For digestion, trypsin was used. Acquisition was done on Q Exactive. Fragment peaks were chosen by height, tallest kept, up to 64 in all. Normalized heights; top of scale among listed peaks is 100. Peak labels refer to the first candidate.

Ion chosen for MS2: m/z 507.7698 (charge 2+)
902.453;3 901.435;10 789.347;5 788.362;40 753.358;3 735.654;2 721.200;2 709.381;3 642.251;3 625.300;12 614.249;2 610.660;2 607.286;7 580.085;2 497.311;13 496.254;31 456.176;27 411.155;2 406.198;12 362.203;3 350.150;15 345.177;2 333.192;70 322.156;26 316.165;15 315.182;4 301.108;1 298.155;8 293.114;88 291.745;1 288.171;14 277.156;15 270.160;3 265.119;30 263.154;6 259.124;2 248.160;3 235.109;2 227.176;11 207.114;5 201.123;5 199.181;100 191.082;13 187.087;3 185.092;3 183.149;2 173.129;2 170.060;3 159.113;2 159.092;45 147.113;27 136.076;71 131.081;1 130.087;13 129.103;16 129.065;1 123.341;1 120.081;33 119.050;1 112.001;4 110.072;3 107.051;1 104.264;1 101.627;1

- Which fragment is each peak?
  147.113 y1 +K, 333.192 y2 +W, 496.254 y3 +Y, 625.300 y4 +E, 788.362 y5 +Y, 901.435 y6 +I, 227.176 b2 +II, 129.103 y1-H2O, 130.087 y1-NH3, 315.182 y2-H2O, 316.165 y2-NH3, 607.286 y4-H2O, 199.181 a2, 265.119 YE-CO internal, 277.156 IY internal, 293.114 YE internal, 322.156 YW-CO internal, 350.150 YW internal, 406.198 IYE internal, 456.176 YEY internal, 136.076 imm(Y), 159.092 imm(W)

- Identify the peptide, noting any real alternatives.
  IIYEYWK, probability 99%

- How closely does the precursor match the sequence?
  Taking 507.7684 as the calculated m/z, the error equals +2.8 ppm.

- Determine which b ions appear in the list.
  b2.